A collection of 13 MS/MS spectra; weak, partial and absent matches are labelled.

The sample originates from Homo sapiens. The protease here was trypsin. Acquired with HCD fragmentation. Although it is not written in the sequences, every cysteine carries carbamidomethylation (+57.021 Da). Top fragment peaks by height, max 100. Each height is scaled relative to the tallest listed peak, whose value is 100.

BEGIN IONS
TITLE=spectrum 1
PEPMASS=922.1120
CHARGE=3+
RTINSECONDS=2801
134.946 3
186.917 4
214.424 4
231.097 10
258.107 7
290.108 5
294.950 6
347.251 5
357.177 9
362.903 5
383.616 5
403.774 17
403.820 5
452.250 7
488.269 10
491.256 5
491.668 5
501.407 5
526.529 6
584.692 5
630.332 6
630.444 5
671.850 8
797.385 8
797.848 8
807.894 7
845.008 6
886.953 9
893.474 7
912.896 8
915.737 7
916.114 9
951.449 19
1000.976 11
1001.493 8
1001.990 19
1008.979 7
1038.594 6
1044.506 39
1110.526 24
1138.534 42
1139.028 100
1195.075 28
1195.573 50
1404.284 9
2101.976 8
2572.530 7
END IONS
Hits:
1. TSSVLGMSVESAPAVEEEKGEELEQK isolated at M+1 (60%)
Precursor neutral mass: 2763.314 Da (M+1 peak)
Marked peaks: y14++ = 807.894, y17++ = 951.449, y18++ = 1000.976, y19++ = 1044.506, y21++ = 1138.534, y22++ = 1195.075, b5+ = 488.269, b3-H2O+ = 258.107, b4-H2O+ = 357.177, precursor-NH3+++ = 916.114, y21++ M+1 = 1139.028, y22++ M+1 = 1195.573

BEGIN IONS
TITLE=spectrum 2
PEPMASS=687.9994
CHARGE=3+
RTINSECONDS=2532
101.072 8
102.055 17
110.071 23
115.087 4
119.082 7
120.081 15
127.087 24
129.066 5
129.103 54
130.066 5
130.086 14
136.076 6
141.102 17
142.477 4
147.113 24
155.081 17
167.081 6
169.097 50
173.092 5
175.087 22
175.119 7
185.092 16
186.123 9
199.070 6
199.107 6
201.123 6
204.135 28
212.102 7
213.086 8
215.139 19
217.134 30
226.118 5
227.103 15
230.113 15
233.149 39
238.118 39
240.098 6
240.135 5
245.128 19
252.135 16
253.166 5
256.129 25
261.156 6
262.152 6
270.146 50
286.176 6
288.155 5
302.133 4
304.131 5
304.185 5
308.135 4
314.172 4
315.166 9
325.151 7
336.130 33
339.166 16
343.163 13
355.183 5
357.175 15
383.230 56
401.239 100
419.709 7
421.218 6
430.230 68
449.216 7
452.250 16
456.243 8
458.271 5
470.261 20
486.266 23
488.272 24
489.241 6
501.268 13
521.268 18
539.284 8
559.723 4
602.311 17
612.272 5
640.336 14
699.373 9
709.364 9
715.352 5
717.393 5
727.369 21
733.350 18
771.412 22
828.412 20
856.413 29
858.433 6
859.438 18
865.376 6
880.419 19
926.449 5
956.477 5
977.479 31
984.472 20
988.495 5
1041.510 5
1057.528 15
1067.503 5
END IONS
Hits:
1. LRESPGSEQTPFMTAPEGK (99%)
Elemental formula: C88H140N24O31S; Monoisotopic mass: 2060.9837 Da; Mass error: -3.6 ppm; Source protein: Microtubule-actin cross-linking factor 1, isoforms 1/2/3/4/5 (MACF1, Q9UPN3); Residues: 3328-3346; Species: Homo sapiens; Precursor neutral mass: 2060.976 Da
Marked peaks: y1+ = 147.113, y2+ = 204.135, y4+ = 430.230, y5+ = 501.268, y6+ = 602.311, y7+ = 733.350, y8+ = 880.419, y9+ = 977.479, y9++ = 489.241, b4+ = 486.266, b6+ = 640.336, b7+ = 727.369, b8+ = 856.413, b9+ = 984.472, y1-H2O+ = 129.103, y1-NH3+ = 130.086, y2-H2O+ = 186.123, y3-H2O+ = 315.166, y7-H2O+ = 715.352, b2-NH3+ = 253.166, b2-NH3++ = 127.087, b7-H2O+ = 709.364, b7-H2O++ = 355.183, b8-H2O++ = 419.709, b10-H2O+ = 1067.503, a4+ = 458.271, a7+ = 699.373, a9+ = 956.477, int. TAP-H2O = 252.135, int. TAP = 270.146, int. MTA = 304.131, immonium Q = 101.072, immonium E = 102.055, immonium F = 120.081

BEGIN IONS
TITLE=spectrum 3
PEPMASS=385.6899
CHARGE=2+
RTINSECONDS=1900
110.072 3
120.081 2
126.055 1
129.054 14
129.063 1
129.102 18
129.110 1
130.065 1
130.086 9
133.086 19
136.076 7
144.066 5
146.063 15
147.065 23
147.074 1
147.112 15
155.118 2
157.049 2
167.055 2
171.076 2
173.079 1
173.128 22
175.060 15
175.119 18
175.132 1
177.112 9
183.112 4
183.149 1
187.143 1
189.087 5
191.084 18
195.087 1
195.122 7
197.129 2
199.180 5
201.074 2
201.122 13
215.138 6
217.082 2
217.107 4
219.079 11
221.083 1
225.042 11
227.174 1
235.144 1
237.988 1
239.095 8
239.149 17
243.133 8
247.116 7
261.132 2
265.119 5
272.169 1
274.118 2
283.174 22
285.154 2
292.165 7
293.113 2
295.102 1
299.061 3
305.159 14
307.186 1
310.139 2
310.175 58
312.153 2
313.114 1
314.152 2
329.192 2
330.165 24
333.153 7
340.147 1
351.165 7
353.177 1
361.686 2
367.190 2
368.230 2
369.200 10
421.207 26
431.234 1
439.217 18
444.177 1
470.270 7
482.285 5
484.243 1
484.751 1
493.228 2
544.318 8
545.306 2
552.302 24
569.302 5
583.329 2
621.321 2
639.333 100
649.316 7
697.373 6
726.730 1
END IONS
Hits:
1. MSIEYK (99%)
Elemental formula: C34H55N7O11S; Monoisotopic mass: 769.3680 Da; Mass error: -3.6 ppm; Source protein: NF-kappa-B-repressing factor (NKRF, O15226); Residues: 362-367; Species: Homo sapiens; Precursor neutral mass: 769.365 Da
Marked peaks: y1+ = 147.112, y2+ = 310.175, y3+ = 439.217, y4+ = 552.302, y5+ = 639.333, b2+ = 219.079, y1-H2O+ = 129.102, y1-NH3+ = 130.086, y2-H2O+ = 292.165, y3-H2O+ = 421.207, y5-H2O+ = 621.321, b3-H2O+ = 314.152, a2+ = 191.084, int. SIE-H2O = 312.153, int. SIE = 330.165, int. SIEY = 493.228, immonium Y = 136.076

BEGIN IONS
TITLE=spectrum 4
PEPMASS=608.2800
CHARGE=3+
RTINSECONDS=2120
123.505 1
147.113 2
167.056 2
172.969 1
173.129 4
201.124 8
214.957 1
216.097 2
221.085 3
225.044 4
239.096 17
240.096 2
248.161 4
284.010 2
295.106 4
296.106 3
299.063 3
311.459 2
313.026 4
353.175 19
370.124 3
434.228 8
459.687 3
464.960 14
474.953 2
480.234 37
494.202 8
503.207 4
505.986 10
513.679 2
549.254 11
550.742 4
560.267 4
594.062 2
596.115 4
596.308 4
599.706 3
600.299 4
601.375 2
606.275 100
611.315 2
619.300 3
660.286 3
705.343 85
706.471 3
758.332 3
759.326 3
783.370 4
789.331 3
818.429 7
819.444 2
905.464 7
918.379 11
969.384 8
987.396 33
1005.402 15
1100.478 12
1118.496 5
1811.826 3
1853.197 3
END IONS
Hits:
1. ISQSEDEESIVGDGETK (99%)
Elemental formula: C73H119N19O35; Monoisotopic mass: 1821.8116 Da; Mass error: +3.6 ppm; Source protein: Stannin (SNN, O75324); Residues: 41-57; Species: Homo sapiens; Precursor neutral mass: 1821.818 Da
Marked peaks: y1+ = 147.113, y2+ = 248.161, y4+ = 434.228, y5+ = 549.254, y6+ = 606.275, y7+ = 705.343, y7++ = 353.175, y8+ = 818.429, y9+ = 905.464, b2+ = 201.124, b6+ = 660.286, b7+ = 789.331, b8+ = 918.379, b9+ = 1005.402, b10+ = 1118.496, b9-H2O+ = 987.396, b10-H2O+ = 1100.478, a2+ = 173.129, int. SQ = 216.097

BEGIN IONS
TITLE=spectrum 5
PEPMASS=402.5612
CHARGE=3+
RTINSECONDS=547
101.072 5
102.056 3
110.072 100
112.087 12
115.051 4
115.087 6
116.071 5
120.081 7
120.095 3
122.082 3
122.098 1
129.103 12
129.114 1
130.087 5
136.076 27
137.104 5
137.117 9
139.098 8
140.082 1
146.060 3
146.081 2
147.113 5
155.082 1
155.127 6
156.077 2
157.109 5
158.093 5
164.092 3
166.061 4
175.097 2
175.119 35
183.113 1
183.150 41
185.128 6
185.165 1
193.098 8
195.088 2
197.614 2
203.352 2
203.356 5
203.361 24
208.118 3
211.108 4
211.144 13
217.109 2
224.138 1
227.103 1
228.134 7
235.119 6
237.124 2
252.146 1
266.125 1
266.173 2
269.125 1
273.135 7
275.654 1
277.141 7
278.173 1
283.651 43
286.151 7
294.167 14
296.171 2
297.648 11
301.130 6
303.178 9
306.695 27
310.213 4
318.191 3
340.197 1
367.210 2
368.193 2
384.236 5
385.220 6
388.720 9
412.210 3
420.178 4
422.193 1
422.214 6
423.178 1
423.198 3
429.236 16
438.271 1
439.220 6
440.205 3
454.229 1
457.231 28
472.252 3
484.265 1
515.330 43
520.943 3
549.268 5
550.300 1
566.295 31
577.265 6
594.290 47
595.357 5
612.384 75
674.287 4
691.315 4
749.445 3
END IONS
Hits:
1. RHYHPIVQR (99%)
Elemental formula: C54H84N20O12; Monoisotopic mass: 1204.6578 Da; Mass error: +3.3 ppm; Source protein: Nucleolar complex protein 3 homolog (NOC3L, Q8WTT2); Residues: 698-706; Species: Homo sapiens; Precursor neutral mass: 1204.662 Da
Marked peaks: y1+ = 175.119, y2+ = 303.178, y4+ = 515.330, y5+ = 612.384, y5++ = 306.695, y6+ = 749.445, b2+ = 294.167, b3+ = 457.231, b4+ = 594.290, b4++ = 297.648, y1-H2O+ = 157.109, y1-NH3+ = 158.093, y2-NH3+ = 286.151, y3-H2O+ = 384.236, y3-NH3+ = 385.220, y5-NH3+ = 595.357, b2-NH3+ = 277.141, b3-H2O+ = 439.220, b3-NH3+ = 440.205, b4-NH3+ = 577.265, a1+ = 129.114, a2+ = 266.173, a3+ = 429.236, a4+ = 566.295, int. PI-CO = 183.150, int. PI = 211.144, int. VQ = 228.134, int. HP = 235.119, int. HY-CO = 273.135, int. HY = 301.130, int. PIV = 310.213, int. PIVQ = 438.271, immonium Q = 101.072, immonium H = 110.072, immonium R-NH3 = 112.087, immonium Y = 136.076

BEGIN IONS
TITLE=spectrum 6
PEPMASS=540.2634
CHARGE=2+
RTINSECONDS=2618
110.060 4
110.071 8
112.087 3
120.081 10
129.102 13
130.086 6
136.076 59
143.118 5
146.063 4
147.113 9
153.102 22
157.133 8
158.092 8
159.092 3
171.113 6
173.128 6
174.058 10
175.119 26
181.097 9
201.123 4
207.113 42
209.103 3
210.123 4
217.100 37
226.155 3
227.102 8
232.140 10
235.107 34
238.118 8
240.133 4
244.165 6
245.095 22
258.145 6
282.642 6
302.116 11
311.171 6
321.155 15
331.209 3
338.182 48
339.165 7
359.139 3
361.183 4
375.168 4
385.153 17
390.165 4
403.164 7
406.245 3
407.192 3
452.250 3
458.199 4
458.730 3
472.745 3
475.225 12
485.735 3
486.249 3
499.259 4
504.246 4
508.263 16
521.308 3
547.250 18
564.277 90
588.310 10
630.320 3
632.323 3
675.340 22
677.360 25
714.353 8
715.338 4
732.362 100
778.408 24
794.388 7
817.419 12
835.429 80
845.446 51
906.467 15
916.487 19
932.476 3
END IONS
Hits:
1. (ac)-MAGTLPEYR (99%)
Elemental formula: C47H74N12O15S; Monoisotopic mass: 1078.5117 Da; Mass error: +0.5 ppm; Source protein: Glycine N-acyltransferase (GLYAT, Q6IB77); Residues: 230-238; Species: Homo sapiens; Precursor neutral mass: 1078.512 Da
Marked peaks: y1+ = 175.119, y2+ = 338.182, y4+ = 564.277, y4++ = 282.642, y5+ = 677.360, y6+ = 778.408, y7+ = 835.429, y8+ = 906.467, b1+ = 174.058, b2+ = 245.095, b3+ = 302.116, b4+ = 403.164, y1-NH3+ = 158.092, y2-NH3+ = 321.155, y4-NH3+ = 547.250, y7-H2O+ = 817.419, b4-H2O+ = 385.153, a1+ = 146.063, a2+ = 217.100, a4+ = 375.168, int. PE = 227.102, int. PEY = 390.165, immonium R-NH3 = 112.087, immonium Y = 136.076

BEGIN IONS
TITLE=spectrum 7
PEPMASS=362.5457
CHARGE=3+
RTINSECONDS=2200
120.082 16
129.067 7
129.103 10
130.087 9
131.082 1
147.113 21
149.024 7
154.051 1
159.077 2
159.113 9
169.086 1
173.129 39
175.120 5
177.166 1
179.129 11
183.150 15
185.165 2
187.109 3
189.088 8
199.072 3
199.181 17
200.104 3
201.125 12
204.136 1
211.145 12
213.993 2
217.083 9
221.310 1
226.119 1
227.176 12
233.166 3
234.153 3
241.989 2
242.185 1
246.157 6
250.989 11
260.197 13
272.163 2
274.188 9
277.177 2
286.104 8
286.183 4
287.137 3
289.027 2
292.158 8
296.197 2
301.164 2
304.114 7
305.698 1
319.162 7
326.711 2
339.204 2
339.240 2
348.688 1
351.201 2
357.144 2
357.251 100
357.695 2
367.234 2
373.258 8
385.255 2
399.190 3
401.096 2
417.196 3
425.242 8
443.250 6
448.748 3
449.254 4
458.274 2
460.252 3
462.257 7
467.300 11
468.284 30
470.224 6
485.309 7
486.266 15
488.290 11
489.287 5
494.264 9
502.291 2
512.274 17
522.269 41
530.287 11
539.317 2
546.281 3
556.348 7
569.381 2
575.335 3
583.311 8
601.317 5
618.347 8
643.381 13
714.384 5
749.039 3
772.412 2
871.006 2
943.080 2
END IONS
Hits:
1. LLSESAQPLK (99%)
Elemental formula: C48H84N12O16; Monoisotopic mass: 1084.6128 Da; Mass error: +2.2 ppm; Source protein: Thioredoxin-related transmembrane protein 1 (TMX1, Q9H3N1); Residues: 224-233; Species: Homo sapiens; Precursor neutral mass: 1084.615 Da
Marked peaks: y1+ = 147.113, y2+ = 260.197, y3+ = 357.251, y3++ = 179.129, y4+ = 485.309, y5+ = 556.348, y6+ = 643.381, b2+ = 227.176, b4+ = 443.250, b5+ = 530.287, b6+ = 601.317, y1-H2O+ = 129.103, y1-NH3+ = 130.087, y3-H2O+ = 339.240, y4-H2O+ = 467.300, y4-NH3+ = 468.284, y5-NH3+ = 539.317, b3-H2O+ = 296.197, b4-H2O+ = 425.242, b5-H2O+ = 512.274, b6-H2O+ = 583.311, a2+ = 199.181, a5+ = 502.291, int. SA-CO = 131.082, int. SA = 159.077, int. LS-CO = 173.129, int. PL-CO = 183.150, int. SE-CO = 189.088, int. SE-H2O = 199.072, int. AQ = 200.104, int. LS = 201.125, int. PL = 211.145, int. SE = 217.083, int. QP = 226.119, int. SES-H2O = 286.104, int. SAQ = 287.137, int. SES = 304.114, int. QPL = 339.204, int. LSES = 417.196

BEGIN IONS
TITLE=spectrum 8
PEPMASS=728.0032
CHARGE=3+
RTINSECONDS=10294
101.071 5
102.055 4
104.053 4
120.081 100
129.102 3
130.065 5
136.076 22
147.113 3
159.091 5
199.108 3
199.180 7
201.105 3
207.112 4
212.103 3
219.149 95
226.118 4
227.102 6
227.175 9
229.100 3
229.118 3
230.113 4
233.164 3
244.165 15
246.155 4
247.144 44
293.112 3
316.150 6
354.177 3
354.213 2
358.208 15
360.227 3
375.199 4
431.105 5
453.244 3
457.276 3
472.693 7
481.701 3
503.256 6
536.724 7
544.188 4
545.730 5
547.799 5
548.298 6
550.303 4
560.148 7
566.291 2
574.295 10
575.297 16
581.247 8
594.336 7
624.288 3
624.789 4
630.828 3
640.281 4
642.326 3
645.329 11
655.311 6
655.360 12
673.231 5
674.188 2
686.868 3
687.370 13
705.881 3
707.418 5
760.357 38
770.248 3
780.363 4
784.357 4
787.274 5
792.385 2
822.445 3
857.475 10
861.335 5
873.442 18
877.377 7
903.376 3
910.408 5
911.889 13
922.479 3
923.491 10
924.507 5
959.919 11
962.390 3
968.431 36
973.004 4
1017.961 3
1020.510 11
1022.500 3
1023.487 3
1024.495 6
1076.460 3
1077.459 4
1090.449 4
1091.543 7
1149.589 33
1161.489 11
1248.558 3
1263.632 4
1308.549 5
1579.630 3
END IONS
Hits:
1. MPPYDEQTQAFIDAAQEAR isolated at M+1 (90%)
Elemental formula: C94H141N25O33S; Monoisotopic mass: 2179.9844 Da; Source protein: Glucosidase 2 subunit beta (PRKCSH, P14314); Residues: 356-374; Species: Homo sapiens; Precursor neutral mass: 2180.988 Da (M+1 peak)
Marked peaks: y2+ = 246.155, y3+ = 375.199, y4+ = 503.256, y5+ = 574.295, y6+ = 645.329, y7+ = 760.357, y8+ = 873.442, y9+ = 1020.510, y10+ = 1091.543, b2+ = 229.100, b8+ = 962.390, b9+ = 1090.449, b10+ = 1161.489, b11+ = 1308.549, y17-NH3++ = 968.431, a2+ = 201.105, immonium Q = 101.071, immonium E = 102.055, immonium M = 104.053, immonium F = 120.081, immonium Y = 136.076, y5+ M+1 = 575.297

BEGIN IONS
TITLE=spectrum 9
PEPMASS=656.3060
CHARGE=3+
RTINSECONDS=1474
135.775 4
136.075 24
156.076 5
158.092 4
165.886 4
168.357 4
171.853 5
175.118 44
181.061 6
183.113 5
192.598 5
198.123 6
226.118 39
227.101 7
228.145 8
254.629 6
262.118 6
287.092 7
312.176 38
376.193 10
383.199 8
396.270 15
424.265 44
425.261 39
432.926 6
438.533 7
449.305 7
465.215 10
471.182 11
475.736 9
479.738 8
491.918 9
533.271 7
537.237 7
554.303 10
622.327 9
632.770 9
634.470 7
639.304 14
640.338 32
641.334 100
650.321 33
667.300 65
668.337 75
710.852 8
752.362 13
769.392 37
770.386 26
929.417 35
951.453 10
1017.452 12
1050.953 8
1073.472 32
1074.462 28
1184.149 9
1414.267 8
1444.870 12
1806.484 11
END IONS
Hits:
1. EDARPVPQ(deam)GSCQSELHR (98%)
Elemental formula: C79H127N27O30S; Monoisotopic mass: 1965.8963 Da; Mass error: -0.1 ppm; Source protein: Insulin-like growth factor-binding protein 4 (IGFBP4, P22692); Residues: 164-180; Species: Homo sapiens; Precursor neutral mass: 1965.896 Da
Marked peaks: y1+ = 175.118, y2+ = 312.176, y3+ = 425.261, y4+ = 554.303, y5+ = 641.334, y6+ = 769.392, y7+ = 929.417, y7++ = 465.215, y9+ = 1073.472, y9++ = 537.237, b6+ = 668.337, b7++ = 383.199, b9+ = 951.453, y1-NH3+ = 158.092, y6-NH3+ = 752.362, y6-H2O++ = 376.193, b6-H2O+ = 650.321, a6+ = 640.338, int. PQ(deam) = 227.101, int. AR = 228.145, int. ARPV = 424.265

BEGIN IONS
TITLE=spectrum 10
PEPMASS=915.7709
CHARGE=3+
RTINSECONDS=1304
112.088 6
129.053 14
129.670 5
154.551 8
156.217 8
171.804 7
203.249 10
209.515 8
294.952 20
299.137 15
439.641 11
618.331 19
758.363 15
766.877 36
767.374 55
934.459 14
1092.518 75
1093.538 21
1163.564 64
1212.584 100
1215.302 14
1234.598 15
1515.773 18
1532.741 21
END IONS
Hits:
1. SQNRPQGQSTQPSNAAGTNTTSASTPR isolated at M+1 (60%)
Precursor neutral mass: 2744.291 Da (M+1 peak)
Marked peaks: y6+ = 618.331, y9+ = 934.459, y11+ = 1092.518, y12+ = 1163.564, y13+ = 1234.598, y16+ = 1532.741, y16++ = 766.877, b11+ = 1212.584, y16-NH3++ = 758.363, int. PSN = 299.137, immonium R-NH3 = 112.088, y16++ M+1 = 767.374

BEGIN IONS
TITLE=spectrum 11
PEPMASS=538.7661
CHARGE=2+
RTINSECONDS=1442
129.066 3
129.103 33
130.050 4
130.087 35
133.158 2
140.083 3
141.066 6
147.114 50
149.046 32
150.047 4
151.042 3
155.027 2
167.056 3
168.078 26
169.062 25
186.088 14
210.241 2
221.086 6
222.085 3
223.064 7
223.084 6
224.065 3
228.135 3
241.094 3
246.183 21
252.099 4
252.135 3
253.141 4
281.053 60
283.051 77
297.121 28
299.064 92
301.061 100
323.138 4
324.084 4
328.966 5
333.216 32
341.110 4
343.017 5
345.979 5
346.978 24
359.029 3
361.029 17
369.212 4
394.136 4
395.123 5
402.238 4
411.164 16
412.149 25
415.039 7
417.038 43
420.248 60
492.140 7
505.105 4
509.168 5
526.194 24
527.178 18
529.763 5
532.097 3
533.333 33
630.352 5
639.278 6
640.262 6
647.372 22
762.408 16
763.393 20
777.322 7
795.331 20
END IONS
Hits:
1. QGQ(deam)DNLSSVK (85%)
2. QGQDN(deam)LSSVK (10%)
The doubt is over which residue is modified.
Elemental formula: C43H73N13O19; Monoisotopic mass: 1075.5146 Da; Mass error: +2.9 ppm; Source protein: Endoplasmic reticulum resident protein 29 (ERP29, P30040); Residues: 183-192; Species: Homo sapiens; Precursor neutral mass: 1075.518 Da
Marked peaks for the first candidate: y1+ = 147.114, y2+ = 246.183, y3+ = 333.216, y4+ = 420.248, y5+ = 533.333, y6+ = 647.372, y7+ = 762.408, b2+ = 186.088, y1-H2O+ = 129.103, y1-NH3+ = 130.087, y4-H2O+ = 402.238, y6-NH3+ = 630.352, b2-H2O+ = 168.078, b2-NH3+ = 169.062, b3-H2O+ = 297.121, b4-H2O+ = 412.149, b5-H2O+ = 526.194, b5-NH3+ = 527.178, b6-H2O+ = 639.278, b6-NH3+ = 640.262, precursor-H2O++ = 529.763

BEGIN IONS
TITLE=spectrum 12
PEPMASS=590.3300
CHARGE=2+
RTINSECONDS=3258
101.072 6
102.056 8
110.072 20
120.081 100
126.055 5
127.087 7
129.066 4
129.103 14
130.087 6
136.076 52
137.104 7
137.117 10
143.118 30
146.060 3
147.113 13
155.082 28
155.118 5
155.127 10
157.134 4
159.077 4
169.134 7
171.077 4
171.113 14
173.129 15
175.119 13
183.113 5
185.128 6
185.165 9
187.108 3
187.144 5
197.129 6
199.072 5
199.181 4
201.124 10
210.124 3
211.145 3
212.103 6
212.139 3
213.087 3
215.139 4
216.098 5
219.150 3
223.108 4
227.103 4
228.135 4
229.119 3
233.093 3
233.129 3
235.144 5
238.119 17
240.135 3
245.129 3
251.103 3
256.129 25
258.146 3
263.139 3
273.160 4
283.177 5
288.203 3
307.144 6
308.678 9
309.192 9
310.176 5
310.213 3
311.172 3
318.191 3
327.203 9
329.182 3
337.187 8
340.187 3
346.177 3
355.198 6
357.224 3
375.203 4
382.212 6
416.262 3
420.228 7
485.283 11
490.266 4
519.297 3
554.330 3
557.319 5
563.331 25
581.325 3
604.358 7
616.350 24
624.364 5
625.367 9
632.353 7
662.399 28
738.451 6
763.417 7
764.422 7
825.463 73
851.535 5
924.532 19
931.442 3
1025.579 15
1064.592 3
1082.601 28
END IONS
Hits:
1. PGTVYVFQIR (99%)
Elemental formula: C56H86N14O14; Monoisotopic mass: 1178.6448 Da; Mass error: +0.6 ppm; Source protein: Ephrin type-A receptor 7 (EPHA7, Q15375); Residues: 507-516; Species: Homo sapiens; Precursor neutral mass: 1178.645 Da
Marked peaks: y1+ = 175.119, y2+ = 288.203, y3+ = 416.262, y4+ = 563.331, y5+ = 662.399, y6+ = 825.463, y7+ = 924.532, y8+ = 1025.579, y9+ = 1082.601, b2+ = 155.082, b3+ = 256.129, b4+ = 355.198, y9-H2O+ = 1064.592, b3-H2O+ = 238.119, b4-H2O+ = 337.187, a2+ = 127.087, a3+ = 228.135, a4+ = 327.203, precursor-H2O++ = 581.325, int. GT = 159.077, int. TV-CO = 173.129, int. TV-H2O = 183.113, int. TV = 201.124, int. VY-CO = 235.144, int. GTV-H2O = 240.135, int. GTV = 258.146, int. VY = 263.139, int. VFQ = 375.203, immonium Q = 101.072, immonium F = 120.081, immonium Y = 136.076

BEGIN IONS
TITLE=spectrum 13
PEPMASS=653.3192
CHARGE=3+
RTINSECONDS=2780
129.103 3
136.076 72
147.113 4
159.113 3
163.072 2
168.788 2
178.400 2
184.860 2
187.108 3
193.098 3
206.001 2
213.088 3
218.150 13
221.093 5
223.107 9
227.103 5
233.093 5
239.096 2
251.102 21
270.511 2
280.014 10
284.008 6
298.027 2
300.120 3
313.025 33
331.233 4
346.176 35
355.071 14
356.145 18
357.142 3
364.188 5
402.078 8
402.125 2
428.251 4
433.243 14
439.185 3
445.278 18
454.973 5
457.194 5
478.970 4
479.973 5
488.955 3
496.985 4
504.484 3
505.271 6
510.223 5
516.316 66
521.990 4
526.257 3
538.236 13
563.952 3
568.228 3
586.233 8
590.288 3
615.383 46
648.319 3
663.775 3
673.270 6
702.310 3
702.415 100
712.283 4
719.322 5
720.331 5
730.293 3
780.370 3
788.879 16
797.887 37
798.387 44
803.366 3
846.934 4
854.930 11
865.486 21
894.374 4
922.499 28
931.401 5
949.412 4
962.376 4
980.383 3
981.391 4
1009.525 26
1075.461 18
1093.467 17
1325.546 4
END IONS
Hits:
1. YSIPEETESGYSVANLAK (99%)
Elemental formula: C86H132N20O32; Monoisotopic mass: 1956.9317 Da; Mass error: +2.1 ppm; Source protein: Protocadherin beta-5 (PCDHB5, Q9Y5E4); Residues: 33-50; Species: Homo sapiens; Precursor neutral mass: 1956.936 Da
Marked peaks: y1+ = 147.113, y2+ = 218.150, y3+ = 331.233, y4+ = 445.278, y5+ = 516.316, y6+ = 615.383, y7+ = 702.415, y8+ = 865.486, y8++ = 433.243, y9+ = 922.499, y10+ = 1009.525, y10++ = 505.271, y15++ = 797.887, b2+ = 251.102, b3+ = 364.188, b5+ = 590.288, b6+ = 719.322, b8+ = 949.412, b10+ = 1093.467, y1-H2O+ = 129.103, y4-NH3+ = 428.251, y15-H2O++ = 788.879, b2-H2O+ = 233.093, b3-H2O+ = 346.176, b8-H2O+ = 931.401, b10-H2O+ = 1075.461, b12-H2O+ = 1325.546, a2+ = 223.107, int. SV-CO = 159.113, int. SV = 187.108, int. GY-CO = 193.098, int. GY = 221.093, int. PE = 227.103, int. PEE = 356.145, int. PEET = 457.194, int. PEETE = 586.233, int. PEETES = 673.270, immonium Y = 136.076, y15++ M+1 = 798.387